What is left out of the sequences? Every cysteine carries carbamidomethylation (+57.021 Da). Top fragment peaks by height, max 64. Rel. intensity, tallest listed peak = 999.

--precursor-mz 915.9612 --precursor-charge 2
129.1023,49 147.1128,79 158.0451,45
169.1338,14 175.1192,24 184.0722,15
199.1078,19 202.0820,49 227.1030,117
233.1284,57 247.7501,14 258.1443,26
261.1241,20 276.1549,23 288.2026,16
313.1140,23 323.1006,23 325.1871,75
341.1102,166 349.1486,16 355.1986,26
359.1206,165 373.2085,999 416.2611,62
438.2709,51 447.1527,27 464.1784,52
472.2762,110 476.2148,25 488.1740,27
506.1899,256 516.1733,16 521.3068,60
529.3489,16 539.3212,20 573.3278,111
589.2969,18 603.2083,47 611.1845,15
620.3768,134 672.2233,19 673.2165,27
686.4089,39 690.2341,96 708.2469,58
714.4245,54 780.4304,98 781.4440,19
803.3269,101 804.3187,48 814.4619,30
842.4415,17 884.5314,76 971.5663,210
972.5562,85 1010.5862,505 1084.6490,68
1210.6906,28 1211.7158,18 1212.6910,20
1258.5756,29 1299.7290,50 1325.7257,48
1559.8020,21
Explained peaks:
ion	m/z
y1	147.1128
y2	276.1549
y3	373.2085
y4	472.2762
y5	573.3278
y6	686.4089
y7	814.4619
y9	1010.5862
y11	1210.6906
y12	1325.7257
b1	158.0451
b3	359.1206
b4	506.1899
b6	708.2469
y1-H2O	129.1023
y2-H2O	258.1443
y3-H2O	355.1986
b3-H2O	341.1102
b4-H2O	488.1740
b5-H2O	603.2083
b6-H2O	690.2341
b7-H2O	803.3269
int(SN-H2O)	184.0722
int(PE-CO)	199.1078
int(SN)	202.0820
int(PE)	227.1030
int(PVQ)	325.1871
int(SNF)	349.1486
int(LPVQ)	438.2709
int(SNFD)	464.1784
int(PVQIT)	539.3212
Potential peptides:
1. (ac)-DSNFDSLPVQITVPEK (confidence 0.99)
Mods: acetylation on the N-terminus | Chemical formula: C81H127N19O29 | Calculated monoisotopic mass: 1829.9047 Da | Error: +1.7 ppm | Protein: Disintegrin and metalloproteinase domain-containing protein 2 (ADAM2, Q99965)

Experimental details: The sample under study is from Homo sapiens. Ions fragmented via HCD.